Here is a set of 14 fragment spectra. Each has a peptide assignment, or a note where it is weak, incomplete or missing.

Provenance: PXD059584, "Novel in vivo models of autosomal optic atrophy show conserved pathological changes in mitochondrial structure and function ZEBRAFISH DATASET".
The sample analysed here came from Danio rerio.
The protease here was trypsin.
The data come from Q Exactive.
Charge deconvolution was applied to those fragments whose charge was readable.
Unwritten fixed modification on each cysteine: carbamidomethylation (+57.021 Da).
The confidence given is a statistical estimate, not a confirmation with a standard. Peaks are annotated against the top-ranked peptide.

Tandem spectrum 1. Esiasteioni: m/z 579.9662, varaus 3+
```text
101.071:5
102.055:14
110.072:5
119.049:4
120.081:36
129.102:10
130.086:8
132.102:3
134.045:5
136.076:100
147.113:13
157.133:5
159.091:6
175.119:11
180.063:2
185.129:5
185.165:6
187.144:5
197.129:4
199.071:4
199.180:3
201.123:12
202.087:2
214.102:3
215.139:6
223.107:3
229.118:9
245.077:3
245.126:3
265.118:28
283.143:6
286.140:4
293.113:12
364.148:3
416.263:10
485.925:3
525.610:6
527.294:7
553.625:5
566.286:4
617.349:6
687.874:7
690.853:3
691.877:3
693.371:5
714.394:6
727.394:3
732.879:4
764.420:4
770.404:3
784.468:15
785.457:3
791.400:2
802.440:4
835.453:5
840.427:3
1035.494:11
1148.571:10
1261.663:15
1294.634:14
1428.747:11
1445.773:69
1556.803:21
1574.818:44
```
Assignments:
175.119: y1+
416.263: y4+
1035.494: y10+
1148.571: y11+
1261.663: y12+
687.874: y13++
1445.773: y14+
1574.818: y15+
525.610: y15+++
293.113: b2+
364.148: b3+
566.286: y11-NH3++
1428.747: y14-NH3+
714.394: y14-H2O++
1556.803: y15-H2O+
265.118: a2+
157.133: int AL-CO
185.129: int AL
101.071: imm(Q)
102.055: imm(E)
136.076: imm(Y)
Best match: YEALLLGGLPQEGLAR, carrying a calcium ion in place of two protons (+37.947 Da) at an undetermined site
ID confidence: strong, 90%

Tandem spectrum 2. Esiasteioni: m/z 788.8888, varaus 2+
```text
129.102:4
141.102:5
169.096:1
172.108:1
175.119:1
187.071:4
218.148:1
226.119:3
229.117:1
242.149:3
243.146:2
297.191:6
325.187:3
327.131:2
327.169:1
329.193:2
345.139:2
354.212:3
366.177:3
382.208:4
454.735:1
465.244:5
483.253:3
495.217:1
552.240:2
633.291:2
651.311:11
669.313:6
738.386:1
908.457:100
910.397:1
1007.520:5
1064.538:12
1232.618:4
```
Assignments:
175.119: y1+
329.193: y3+
738.386: y8+
908.457: y10+
454.735: y10++
1007.520: y11+
1064.538: y12+
1232.618: y14+
187.071: b2+
345.139: b4+
669.313: b8+
327.131: b4-H2O+
495.217: b6-H2O+
552.240: b7-H2O+
651.311: b8-H2O+
141.102: int PA-CO
169.096: int PA
226.119: int GPA
325.187: int PAGV
Best match: GETGPAGVP[Oxidation]GPAGPSGPR
ID confidence: weak, 40%

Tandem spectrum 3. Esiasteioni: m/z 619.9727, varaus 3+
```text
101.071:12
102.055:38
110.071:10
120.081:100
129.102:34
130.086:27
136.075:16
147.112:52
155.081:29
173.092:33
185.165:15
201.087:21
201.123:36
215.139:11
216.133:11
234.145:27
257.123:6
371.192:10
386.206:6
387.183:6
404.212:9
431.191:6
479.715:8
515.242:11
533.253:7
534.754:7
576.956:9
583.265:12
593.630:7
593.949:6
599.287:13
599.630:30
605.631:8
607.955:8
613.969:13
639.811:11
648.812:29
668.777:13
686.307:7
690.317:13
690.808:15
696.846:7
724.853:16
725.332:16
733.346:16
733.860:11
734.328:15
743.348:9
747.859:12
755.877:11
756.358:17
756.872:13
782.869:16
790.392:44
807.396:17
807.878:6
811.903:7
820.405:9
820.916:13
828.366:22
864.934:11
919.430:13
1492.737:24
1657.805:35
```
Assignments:
147.112: y1+
234.145: y2+
534.754: y9++
648.812: y11++
755.877: y13++
1657.805: y14+
864.934: y15++
576.956: y15+++
201.087: b2+
790.392: b7+
756.358: b13++
129.102: y1-H2O+
130.086: y1-NH3+
216.133: y2-H2O+
583.265: y10-H2O++
639.811: y11-H2O++
696.846: y12-NH3++
1492.737: y13-H2O+
820.405: y14-H2O++
820.916: y14-NH3++
431.191: b4-H2O+
690.808: b12-H2O++
102.055: a1+
173.092: a2+
613.969: precursor-H2O+++
201.123: int IS
215.139: int TI
101.071: imm(Q)
120.081: imm(F)
Best match: EAFTIIDQNRDGIISK, carrying a calcium ion in place of two protons (+37.947 Da) at an undetermined site
ID confidence: strong, 90%

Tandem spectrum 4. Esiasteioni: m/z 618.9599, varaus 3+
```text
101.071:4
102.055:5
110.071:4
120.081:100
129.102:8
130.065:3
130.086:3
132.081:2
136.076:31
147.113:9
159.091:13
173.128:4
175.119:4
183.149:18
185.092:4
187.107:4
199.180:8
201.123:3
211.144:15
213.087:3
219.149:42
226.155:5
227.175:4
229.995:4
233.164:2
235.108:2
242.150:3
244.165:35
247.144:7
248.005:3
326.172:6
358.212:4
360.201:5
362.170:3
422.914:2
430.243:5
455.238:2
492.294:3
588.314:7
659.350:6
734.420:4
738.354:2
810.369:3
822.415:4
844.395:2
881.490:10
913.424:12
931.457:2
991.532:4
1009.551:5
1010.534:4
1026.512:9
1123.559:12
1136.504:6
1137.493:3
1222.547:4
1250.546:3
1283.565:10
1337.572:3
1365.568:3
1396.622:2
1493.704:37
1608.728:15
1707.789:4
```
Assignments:
147.113: y1+
244.165: y2+
430.243: y3+
588.314: y5+
659.350: y6+
822.415: y7+
1136.504: y9+
1283.565: y10+
1493.704: y12+
1608.728: y13+
1707.789: y14+
247.144: b2+
362.170: b3+
129.102: y1-H2O+
130.086: y1-NH3+
226.155: y2-H2O+
738.354: y12-H2O++
219.149: a2+
183.149: int PL-CO
185.092: int DP-CO
211.144: int PL
213.087: int DP
235.108: int YA
326.172: int DPL
358.212: int PLF
120.081: imm(F)
136.076: imm(Y)
159.091: imm(W)
Best match: FVDPLFYEYAGTWPK, carrying a sodium ion in place of a proton (+21.982 Da) at an undetermined site
ID confidence: strong, 90%

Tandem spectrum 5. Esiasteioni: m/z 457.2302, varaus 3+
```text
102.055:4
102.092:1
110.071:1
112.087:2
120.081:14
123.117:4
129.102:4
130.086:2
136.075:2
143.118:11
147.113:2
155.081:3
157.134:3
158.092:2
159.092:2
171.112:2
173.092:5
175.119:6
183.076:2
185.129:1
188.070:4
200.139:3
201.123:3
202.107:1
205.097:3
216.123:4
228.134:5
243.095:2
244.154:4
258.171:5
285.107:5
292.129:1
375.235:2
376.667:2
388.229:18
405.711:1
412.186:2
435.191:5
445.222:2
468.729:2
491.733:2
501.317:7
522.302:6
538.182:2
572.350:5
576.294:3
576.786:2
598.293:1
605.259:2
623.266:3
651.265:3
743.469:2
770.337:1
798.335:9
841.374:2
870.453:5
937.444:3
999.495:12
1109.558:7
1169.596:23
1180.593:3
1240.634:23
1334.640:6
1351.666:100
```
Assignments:
175.119: y1+
388.229: y4+
501.317: y5+
572.350: y6+
999.495: y9+
1169.596: y11+
1240.634: y12+
538.182: b5+
651.265: b6+
798.335: b7+
158.092: y1-NH3+
491.733: y9-NH3++
576.294: y11-H2O++
576.786: y11-NH3++
183.076: b2-H2O+
102.055: a1+
173.092: a2+
623.266: a6+
770.337: a7+
112.087: imm(R-NH3)
120.081: imm(F)
Best match: EAGIEIFAIGVGR + a calcium ion in place of two protons (+37.947 Da) (site open)
ID confidence: strong, 90%

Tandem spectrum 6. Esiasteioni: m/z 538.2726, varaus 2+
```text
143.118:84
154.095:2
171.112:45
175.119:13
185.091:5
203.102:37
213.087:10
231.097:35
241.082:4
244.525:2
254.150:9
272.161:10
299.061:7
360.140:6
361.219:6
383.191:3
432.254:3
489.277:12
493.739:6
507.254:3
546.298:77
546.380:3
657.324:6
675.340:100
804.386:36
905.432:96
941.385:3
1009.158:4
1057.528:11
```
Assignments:
175.119: y1+
361.219: y3+
432.254: y4+
489.277: y5+
546.298: y6+
675.340: y7+
804.386: y8+
905.432: y9+
171.112: b2+
272.161: b3+
657.324: y7-H2O+
254.150: b3-H2O+
383.191: b4-H2O+
143.118: a2+
203.102: int TE-CO
213.087: int TE-H2O
231.097: int TE
360.140: int TEE
Best match: AVTEEGGASVR
ID confidence: very strong, 99%
PTMs: none
Termini: one end was not made by the enzyme

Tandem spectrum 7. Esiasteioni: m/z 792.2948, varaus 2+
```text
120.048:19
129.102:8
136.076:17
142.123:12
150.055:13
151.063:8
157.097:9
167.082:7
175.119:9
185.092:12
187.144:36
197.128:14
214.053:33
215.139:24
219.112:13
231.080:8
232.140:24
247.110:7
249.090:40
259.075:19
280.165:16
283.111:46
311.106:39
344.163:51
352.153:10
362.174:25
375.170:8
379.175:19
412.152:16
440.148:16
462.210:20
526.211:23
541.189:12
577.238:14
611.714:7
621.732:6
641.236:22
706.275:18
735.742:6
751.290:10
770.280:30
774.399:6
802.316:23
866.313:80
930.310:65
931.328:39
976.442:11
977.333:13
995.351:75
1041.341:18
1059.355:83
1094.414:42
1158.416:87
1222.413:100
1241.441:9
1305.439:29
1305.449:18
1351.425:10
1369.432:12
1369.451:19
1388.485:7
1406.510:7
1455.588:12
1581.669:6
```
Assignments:
175.119: y1+
232.140: y2+
526.211: y4+
641.236: y5+
770.280: y6+
930.310: y7+
1059.355: y8+
1222.413: y9+
611.714: y9++
1369.451: y10+
215.139: b2+
362.174: b3+
1041.341: y8-H2O+
1305.449: y10-CH4SO+
1351.425: y10-H2O+
197.128: b2-H2O+
344.163: b3-H2O+
187.144: a2+
412.152: int TM[Oxidation]Y
440.148: int M[Oxidation]YE
136.076: imm(Y)
Best match: ITM[Oxidation]YECEDMM[Dioxidation]GR
ID confidence: weak, 50%
Lower-ranked matches: ITM[Oxidation]YECEDM[Dioxidation]MGR (weak, 40%)
The doubt is over which residue is modified.

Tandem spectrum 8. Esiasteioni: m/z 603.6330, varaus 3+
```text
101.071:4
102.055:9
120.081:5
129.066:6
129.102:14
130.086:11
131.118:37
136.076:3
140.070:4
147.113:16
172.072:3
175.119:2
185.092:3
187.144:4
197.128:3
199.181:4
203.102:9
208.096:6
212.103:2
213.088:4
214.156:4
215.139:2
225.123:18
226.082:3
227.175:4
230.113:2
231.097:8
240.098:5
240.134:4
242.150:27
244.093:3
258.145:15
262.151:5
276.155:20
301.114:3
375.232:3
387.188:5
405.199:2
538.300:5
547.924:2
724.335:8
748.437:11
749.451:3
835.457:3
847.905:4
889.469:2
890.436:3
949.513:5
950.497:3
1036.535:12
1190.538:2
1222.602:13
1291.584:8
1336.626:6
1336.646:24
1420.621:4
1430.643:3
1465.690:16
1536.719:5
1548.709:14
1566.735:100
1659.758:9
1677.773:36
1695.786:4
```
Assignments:
147.113: y1+
276.155: y2+
405.199: y3+
203.102: y3++
889.469: y7+
1036.535: y8+
1222.602: y10+
1336.646: y11+
1465.690: y12+
1566.735: y13+
847.905: y14++
242.150: b2+
129.102: y1-H2O+
130.086: y1-NH3+
258.145: y2-H2O+
387.188: y3-H2O+
724.335: y12-H2O++
1677.773: y14-NH3+
225.123: b2-NH3+
214.156: a2+
172.072: int NG
212.103: int QT-H2O
213.088: int TE-H2O
226.082: int EN-H2O
230.113: int QT
231.097: int TE
244.093: int EN
301.114: int ENG
101.071: imm(Q)
102.055: imm(E)
120.081: imm(F)
Best match: LQTENGEFSRQLEEK at M+1
ID confidence: very strong, 99%
PTMs: none

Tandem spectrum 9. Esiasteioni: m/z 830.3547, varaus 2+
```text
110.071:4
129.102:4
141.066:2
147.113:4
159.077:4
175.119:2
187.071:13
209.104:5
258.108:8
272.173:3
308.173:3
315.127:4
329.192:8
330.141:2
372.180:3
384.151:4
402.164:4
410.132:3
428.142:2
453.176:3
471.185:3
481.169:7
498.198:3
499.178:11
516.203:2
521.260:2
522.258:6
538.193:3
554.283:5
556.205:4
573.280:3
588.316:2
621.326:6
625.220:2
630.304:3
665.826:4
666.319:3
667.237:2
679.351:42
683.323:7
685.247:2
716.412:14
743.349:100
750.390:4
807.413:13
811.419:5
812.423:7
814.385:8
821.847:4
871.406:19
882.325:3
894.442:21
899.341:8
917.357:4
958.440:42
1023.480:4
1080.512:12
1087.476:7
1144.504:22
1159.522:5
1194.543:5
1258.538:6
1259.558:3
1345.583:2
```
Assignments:
175.119: y1+
272.173: y2+
329.192: y3+
573.280: y5+
630.304: y6+
743.349: y7+
814.385: y8+
871.406: y9+
958.440: y10+
1087.476: y11+
1144.504: y12+
1258.538: y13+
1345.583: y14+
187.071: b2+
258.108: b3+
315.127: b4+
402.164: b5+
516.203: b6+
917.357: b11+
679.351: y7-CH4SO+
750.390: y8-CH4SO+
807.413: y9-CH4SO+
894.442: y10-CH4SO+
1023.480: y11-CH4SO+
1080.512: y12-CH4SO+
1194.543: y13-CH4SO+
384.151: b5-H2O+
498.198: b6-H2O+
499.178: b6-NH3+
556.205: b7-NH3+
685.247: b8-NH3+
899.341: b11-H2O+
159.077: a2+
821.847: precursor-NH3++
330.141: int AGSN
Best match: GEAGSNGESGAP[Oxidation]GPM[Oxidation]GPR
ID confidence: weak, 55%
Lower-ranked matches: GEAGSNGESGAP[Oxidation]GP[Oxidation]MGPR (very weak, 20%)
The doubt is over which residue is modified.

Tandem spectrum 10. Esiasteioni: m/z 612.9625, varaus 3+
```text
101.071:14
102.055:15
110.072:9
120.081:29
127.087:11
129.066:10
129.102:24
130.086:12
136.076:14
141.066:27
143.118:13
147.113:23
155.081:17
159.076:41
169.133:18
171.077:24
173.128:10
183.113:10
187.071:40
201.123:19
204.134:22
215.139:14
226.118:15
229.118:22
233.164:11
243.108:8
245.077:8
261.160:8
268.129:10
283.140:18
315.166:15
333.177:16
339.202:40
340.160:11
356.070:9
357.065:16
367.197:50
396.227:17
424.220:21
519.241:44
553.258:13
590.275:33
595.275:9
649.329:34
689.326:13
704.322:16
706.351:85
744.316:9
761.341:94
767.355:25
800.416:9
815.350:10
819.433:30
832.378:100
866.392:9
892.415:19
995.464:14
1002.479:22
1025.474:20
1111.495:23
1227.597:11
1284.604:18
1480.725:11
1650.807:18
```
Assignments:
147.113: y1+
204.134: y2+
333.177: y3+
519.241: y5+
590.275: y6+
704.322: y7+
761.341: y8+
832.378: y9+
1002.479: y11+
1227.597: y13+
1480.725: y16+
1650.807: y18+
187.071: b2+
553.258: b6+
892.415: b10+
129.102: y1-H2O+
130.086: y1-NH3+
315.166: y3-H2O+
744.316: y8-NH3+
815.350: y9-NH3+
689.326: b8-H2O+
159.076: a2+
127.087: int GP-CO
129.066: int AG
155.081: int GP
171.077: int P[Oxidation]G
226.118: int PQ
243.108: int AGN
268.129: int P[Oxidation]GP
283.140: int GPQ
340.160: int GPQG
367.197: int P[Oxidation]GPV
424.220: int P[Oxidation]GPVG
101.071: imm(Q)
102.055: imm(E)
Best match: GEP[Oxidation]GPVGPQGLAGNAGEEGK
ID confidence: moderate, 70%

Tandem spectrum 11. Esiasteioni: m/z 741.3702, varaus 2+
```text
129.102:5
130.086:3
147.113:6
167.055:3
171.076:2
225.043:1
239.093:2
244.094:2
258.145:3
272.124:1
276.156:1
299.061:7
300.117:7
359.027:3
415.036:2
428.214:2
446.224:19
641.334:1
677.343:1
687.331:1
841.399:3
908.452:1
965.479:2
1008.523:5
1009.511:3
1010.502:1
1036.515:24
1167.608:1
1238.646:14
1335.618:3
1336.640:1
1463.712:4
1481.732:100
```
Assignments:
147.113: y1+
276.156: y2+
446.224: y4+
687.331: y7+
841.399: y9+
1167.608: y12+
1238.646: y13+
677.343: y14++
244.094: b3+
641.334: b7+
908.452: b10+
965.479: b11+
1036.515: b12+
1335.618: b15+
129.102: y1-H2O+
130.086: y1-NH3+
258.145: y2-H2O+
428.214: y4-H2O+
1336.640: y14-NH3+
1008.523: a12+
1481.732: precursor+
300.117: int P[Oxidation]GE
Best match: AGDAGLRGPP[Oxidation]GAP[Oxidation]GEK
ID confidence: moderate, 75%

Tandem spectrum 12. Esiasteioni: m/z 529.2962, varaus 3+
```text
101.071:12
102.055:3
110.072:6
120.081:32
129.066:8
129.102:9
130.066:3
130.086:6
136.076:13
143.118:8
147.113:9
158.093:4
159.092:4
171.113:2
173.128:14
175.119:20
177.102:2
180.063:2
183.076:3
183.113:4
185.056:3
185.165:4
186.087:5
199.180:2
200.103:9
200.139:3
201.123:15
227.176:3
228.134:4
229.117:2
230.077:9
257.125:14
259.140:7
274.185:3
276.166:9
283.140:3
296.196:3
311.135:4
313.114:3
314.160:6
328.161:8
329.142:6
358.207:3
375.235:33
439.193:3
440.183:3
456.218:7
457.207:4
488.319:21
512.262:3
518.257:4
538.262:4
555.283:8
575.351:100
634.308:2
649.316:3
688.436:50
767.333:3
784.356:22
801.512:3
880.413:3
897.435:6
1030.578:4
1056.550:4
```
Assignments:
175.119: y1+
276.166: y2+
375.235: y3+
488.319: y4+
575.351: y5+
688.436: y6+
801.512: y7+
1030.578: y9+
129.066: b2+
257.125: b3+
328.161: b4+
456.218: b5+
555.283: b6+
784.356: b8+
897.435: b9+
158.093: y1-NH3+
259.140: y2-NH3+
358.207: y3-NH3+
311.135: b4-NH3+
439.193: b5-NH3+
538.262: b6-NH3+
767.333: b8-NH3+
880.413: b9-NH3+
101.071: a2+
173.128: int LS-CO
183.113: int LS-H2O
186.087: int GQ
199.180: int LL-CO
200.103: int QA
200.139: int QV-CO
201.123: int LS
227.176: int LL
228.134: int QV
229.117: int DL
230.077: int ND
457.207: int QVND
Best match: AGQAQVNDLLSLVTR at M+1
ID confidence: very strong, 99%
PTMs: none

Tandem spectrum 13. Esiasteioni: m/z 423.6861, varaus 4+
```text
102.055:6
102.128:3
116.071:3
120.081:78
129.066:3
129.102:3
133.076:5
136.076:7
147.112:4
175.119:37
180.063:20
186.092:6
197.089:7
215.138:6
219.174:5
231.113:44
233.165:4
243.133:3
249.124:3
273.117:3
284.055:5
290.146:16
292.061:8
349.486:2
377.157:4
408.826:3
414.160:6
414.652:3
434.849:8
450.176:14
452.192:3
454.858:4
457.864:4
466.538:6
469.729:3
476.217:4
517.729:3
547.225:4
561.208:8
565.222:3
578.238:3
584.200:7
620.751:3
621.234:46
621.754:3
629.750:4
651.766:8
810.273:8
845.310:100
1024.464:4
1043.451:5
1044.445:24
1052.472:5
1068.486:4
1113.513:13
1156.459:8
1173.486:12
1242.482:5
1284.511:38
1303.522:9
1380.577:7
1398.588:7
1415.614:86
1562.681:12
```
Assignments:
175.119: y1+
290.146: y2+
450.176: y3+
578.238: y4+
1173.486: y9+
651.766: y10++
1415.614: y11+
1562.681: y12+
273.117: y2-NH3+
561.208: y4-NH3+
1156.459: y9-NH3+
1284.511: y10-H2O+
1398.588: y11-NH3+
102.055: a1+
249.124: a2+
215.138: int LT
243.133: int LE
120.081: imm(F)
Best match: EFLEELLTTQCDR + a calcium ion in place of two protons (+37.947 Da) (site open)
ID confidence: strong, 90%

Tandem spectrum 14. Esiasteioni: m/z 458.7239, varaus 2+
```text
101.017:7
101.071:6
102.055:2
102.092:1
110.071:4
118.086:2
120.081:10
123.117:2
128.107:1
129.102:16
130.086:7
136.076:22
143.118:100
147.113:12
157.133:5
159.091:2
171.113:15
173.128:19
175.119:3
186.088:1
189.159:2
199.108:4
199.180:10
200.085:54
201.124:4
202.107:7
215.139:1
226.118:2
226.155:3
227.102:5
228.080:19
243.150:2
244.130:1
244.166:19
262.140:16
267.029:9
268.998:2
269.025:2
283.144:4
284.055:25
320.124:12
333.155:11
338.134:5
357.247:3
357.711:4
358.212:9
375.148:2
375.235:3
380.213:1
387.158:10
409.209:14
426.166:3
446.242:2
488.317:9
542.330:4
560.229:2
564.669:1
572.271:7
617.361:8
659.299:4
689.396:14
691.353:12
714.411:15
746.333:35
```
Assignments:
147.113: y1+
262.140: y2+
409.209: y3+
572.271: y4+
659.299: y5+
746.333: y6+
171.113: b2+
129.102: y1-H2O+
130.086: y1-NH3+
244.130: y2-H2O+
143.118: a2+
320.124: int SSY-H2O
338.134: int SSY
426.166: int YFD
120.081: imm(F)
136.076: imm(Y)
Best match: GISSYFDK
ID confidence: very strong, 99%
PTMs: none